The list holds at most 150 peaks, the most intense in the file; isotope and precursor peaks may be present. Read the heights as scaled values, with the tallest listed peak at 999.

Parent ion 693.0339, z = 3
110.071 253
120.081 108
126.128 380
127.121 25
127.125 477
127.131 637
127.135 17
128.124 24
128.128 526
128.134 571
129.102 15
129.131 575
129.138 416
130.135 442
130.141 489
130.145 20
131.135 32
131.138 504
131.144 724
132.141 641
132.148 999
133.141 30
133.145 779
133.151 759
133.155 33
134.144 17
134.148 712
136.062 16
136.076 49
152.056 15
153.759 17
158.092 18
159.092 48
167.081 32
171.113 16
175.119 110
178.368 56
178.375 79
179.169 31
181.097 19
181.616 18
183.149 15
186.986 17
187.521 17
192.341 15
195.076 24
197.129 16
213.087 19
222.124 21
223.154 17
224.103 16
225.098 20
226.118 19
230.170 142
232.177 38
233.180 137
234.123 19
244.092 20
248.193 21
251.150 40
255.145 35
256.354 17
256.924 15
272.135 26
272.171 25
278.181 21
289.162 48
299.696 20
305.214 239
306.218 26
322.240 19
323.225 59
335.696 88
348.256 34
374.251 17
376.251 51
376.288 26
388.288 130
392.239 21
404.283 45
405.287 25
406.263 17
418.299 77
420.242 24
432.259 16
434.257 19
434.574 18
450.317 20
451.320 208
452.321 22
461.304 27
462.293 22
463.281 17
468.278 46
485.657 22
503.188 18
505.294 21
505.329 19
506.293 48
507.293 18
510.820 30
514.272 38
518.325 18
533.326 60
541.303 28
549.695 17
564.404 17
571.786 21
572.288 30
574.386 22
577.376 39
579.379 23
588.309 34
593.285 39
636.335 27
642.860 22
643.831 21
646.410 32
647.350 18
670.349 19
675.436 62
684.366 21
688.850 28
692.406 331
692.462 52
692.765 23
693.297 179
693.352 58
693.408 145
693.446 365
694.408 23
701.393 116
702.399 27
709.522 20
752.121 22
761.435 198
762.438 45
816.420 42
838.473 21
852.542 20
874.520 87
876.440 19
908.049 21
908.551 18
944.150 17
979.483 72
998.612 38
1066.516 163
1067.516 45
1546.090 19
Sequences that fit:
1. [TMTpro]-VELDLHSYDLGIENR - very high, 99%
Formula: C85[13C]7H146N22[15N]2O30 | Precursor mass error: -0.7 ppm | Matched intensity: 74% | Protein match: Isocitrate dehydrogenase [NADP] cytoplasmic (Idh1, O88844) | Protein positions: 35-49 | Organism: Mus musculus | Neutral mass: 2076.080 Da | Peptide ends: one end was not made by the enzyme
Fragment assignments: 175.12 y1, 289.16 y2, 588.31 y5, 701.39 y6, 816.42 y7, 979.48 y8, 1066.52 y9, 404.28 b1, 533.33 b2, 646.41 b3, 761.44 b4, 874.52 b5, 506.29 b6^2, 688.85 b9^2, 158.09 y1-NH3, 272.14 y2-NH3, 684.37 y6-NH3, 593.29 y10-H2O^2, 376.29 a1, 505.33 a2, 503.19 internal HSYD, 110.07 imm H, 136.08 imm Y, 305.21 intact tag, 126.13 reporter, 127.12 reporter, 127.13 reporter, 127.13 reporter, 127.14 reporter, 128.12 reporter, 128.13 reporter, 128.13 reporter, 129.13 reporter, 129.14 reporter, 130.14 reporter, 130.14 reporter, 130.15 reporter, 131.14 reporter, 131.14 reporter, 131.14 reporter, 132.14 reporter, 132.15 reporter, 133.14 reporter, 133.15 reporter, 133.15 reporter, 133.16 reporter, 134.14 reporter, 134.15 reporter, 306.22 intact tag isotope, 405.29 b1 isotope, 702.40 y6 isotope, 762.44 b4 isotope, 1067.52 y9 isotope

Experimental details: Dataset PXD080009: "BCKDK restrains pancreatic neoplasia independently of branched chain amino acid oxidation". organism=Mus musculus. Experimental condition: material: pancreas tissue; extract: phosphopeptide enrichment (Fe-NTA). Cleavage enzyme: trypsin. Note that the data were acquired on Orbitrap Fusion Lumos with HCD fragmentation.